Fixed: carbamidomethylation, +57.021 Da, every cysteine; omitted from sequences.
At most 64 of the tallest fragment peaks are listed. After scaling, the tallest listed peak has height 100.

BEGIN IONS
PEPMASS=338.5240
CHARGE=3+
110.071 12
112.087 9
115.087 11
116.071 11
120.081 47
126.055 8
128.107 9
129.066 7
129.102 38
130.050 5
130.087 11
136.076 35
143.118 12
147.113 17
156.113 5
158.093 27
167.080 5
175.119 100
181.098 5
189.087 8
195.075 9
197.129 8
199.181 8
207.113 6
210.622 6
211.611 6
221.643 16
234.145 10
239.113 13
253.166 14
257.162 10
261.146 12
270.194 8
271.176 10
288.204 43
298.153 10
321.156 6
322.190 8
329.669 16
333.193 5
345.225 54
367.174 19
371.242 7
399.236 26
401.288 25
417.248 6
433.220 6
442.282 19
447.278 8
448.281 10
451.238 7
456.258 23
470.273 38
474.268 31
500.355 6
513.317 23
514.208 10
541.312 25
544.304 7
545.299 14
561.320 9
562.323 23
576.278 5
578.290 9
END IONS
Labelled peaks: 110.071 (imm(H)); 112.087 (imm(R-NH3)); 158.093 (y1-NH3); 175.119 (y1); 239.113 (b2); 270.194 (y2-H2O); 271.176 (y2-NH3); 288.204 (y2); 367.174 (b3); 401.288 (y3); 500.355 (y4); 514.208 (b4)
Interpretation: THQM(ox)VLLR, 0.99
Chemical formula: C43H76N14O12S; Monoisotopic mass: 1012.5488 Da; Error: +1.4 ppm; Intensity explained: 28%; Bond coverage: 6 of 7; Source protein: Nuclear pore complex protein Nup107 (NUP107, P57740); Residues: 843-850; Observed mass: 1012.550 Da

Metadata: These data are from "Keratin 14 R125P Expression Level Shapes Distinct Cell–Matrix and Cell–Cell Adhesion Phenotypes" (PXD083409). The origin of the sample is Homo sapiens. Experimental condition: material: integrin adhesion complexes from keratinocytes; time: 72 h culture; extract: DTBP-crosslinked integrin adhesion complex isolation, in-gel trypsin digestion. Digest: trypsin. Spectra were acquired on Q Exactive HF.